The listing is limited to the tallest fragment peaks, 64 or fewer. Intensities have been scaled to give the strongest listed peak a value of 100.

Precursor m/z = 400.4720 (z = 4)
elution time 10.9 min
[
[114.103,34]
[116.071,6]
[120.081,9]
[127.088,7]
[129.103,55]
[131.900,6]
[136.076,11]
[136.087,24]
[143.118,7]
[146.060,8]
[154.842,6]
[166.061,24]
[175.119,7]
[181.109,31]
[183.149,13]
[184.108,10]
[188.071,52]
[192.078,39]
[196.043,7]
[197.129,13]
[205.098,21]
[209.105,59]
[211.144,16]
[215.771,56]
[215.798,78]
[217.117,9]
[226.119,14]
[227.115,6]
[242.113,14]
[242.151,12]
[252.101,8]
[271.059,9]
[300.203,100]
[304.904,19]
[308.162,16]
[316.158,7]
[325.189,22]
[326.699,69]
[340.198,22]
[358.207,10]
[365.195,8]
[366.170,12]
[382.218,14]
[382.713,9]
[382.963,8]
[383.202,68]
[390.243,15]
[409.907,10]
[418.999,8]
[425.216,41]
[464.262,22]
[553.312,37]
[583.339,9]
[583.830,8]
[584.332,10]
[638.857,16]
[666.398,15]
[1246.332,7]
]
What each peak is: 136.08 imm. Y, 181.11 a2+, 209.11 b2+, 325.19 y5-NH3++, 382.71 y12++++, 382.96 y12++++ M+1, 390.24 y6++, 425.22 y3+, 464.26 y11+++, 553.31 y4+, 583.34 y9++, 638.86 y10-NH3++, 666.40 y5+
Rank 1: AHPQKEELIKSRY - near certain, 99%
Theoretical neutral mass: 1597.8576 Da
Mass error: +0.8 ppm
Explained intensity: 24%
Observed mass: 1597.859 Da

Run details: This sample is of Hermetia illucens origin. The study looks for antimicrobial peptides that black soldier fly larvae make when challenged with the sulfate-reducing bacterium Desulfovibrio vulgaris. Fifth-instar larvae injected with D. vulgaris were compared with untreated control larvae by peptidomics, and upregulated peptides were screened as antimicrobial candidates. Which protease was used? None; the peptides were measured undigested. The spectra come from Q Exactive HF-X, and fragmentation was by HCD.